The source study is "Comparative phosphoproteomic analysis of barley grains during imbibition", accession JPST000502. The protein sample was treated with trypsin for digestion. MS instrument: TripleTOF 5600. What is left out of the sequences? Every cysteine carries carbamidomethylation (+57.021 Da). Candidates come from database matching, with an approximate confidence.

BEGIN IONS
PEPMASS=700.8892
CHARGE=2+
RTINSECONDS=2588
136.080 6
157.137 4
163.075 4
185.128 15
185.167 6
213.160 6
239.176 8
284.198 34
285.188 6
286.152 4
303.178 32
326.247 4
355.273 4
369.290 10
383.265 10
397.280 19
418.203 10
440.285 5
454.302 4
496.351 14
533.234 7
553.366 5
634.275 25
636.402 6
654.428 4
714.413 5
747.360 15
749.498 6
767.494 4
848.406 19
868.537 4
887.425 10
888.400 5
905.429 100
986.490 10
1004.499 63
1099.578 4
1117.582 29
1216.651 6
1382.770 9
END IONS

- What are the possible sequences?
  * IAVIVGTITDDQR	0.99

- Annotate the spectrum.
  185.128: b2 | 213.160: internal VI | 284.198: b3 | 286.152: y2-NH3 | 303.178: y2 | 383.265: internal AVIV | 397.280: b4 | 418.203: y3 | 496.351: b5 | 533.234: y4 | 553.366: b6 | 634.275: y5 | 636.402: b7-H2O | 654.428: b7 | 747.360: y6 | 749.498: b8-H2O | 767.494: b8 | 848.406: y7 | 868.537: b9 | 887.425: y8-H2O | 888.400: y8-NH3 | 905.429: y8 | 986.490: y9-H2O | 1004.499: y9 | 1099.578: y10-H2O | 1117.582: y10 | 1216.651: y11

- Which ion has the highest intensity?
  The ion y8 accounts for m/z 905.429: the last 8 residues (GTITDDQR), charge 1+.

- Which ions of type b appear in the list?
  b2, b3, b4, b5, b6, b7, b8 and b9.